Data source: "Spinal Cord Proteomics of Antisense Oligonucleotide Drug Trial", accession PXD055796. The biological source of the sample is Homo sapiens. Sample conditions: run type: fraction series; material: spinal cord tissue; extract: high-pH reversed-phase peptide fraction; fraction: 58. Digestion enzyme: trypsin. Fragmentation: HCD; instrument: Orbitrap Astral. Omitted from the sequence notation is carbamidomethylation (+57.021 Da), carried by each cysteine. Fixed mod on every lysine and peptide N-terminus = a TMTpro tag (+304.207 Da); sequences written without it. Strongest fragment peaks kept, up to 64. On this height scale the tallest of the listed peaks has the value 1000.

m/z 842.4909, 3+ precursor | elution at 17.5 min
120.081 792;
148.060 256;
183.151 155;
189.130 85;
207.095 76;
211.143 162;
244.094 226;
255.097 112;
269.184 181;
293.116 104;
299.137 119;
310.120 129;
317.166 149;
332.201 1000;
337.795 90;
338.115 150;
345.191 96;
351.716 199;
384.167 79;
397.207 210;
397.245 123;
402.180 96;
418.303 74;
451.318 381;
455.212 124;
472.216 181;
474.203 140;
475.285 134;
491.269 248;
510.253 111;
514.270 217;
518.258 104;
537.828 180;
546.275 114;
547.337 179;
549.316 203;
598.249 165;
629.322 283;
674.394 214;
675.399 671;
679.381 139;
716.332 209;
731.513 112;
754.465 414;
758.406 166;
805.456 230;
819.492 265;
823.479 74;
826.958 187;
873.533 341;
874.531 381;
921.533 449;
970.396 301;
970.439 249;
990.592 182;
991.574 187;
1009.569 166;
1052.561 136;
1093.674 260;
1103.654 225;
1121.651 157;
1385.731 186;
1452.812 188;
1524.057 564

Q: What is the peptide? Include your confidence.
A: LEQFVSILM(ox)ASIPLPDK
Confidence: 0.99

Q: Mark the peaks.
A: 120.081 (imm(F)), 332.201 (y3^2), 418.303 (b1), 451.318 (y1), 547.337 (b2), 549.316 (y2-NH3), 675.399 (b3), 873.533 (y5), 874.531 (y5 iso1), 921.533 (b5), 1103.654 (b7-H2O), 1121.651 (b7), 1452.812 (b10)

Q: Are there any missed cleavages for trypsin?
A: No missed sites.

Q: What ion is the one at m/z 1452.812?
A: The signal at m/z 1452.812 corresponds to b10, namely the first 10 residues (LEQFVSILMA), charge 1+.

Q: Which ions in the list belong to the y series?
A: y1, y3 and y5.

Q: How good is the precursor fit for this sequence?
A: The calculated m/z is 842.4897, so the error is +1.5 ppm.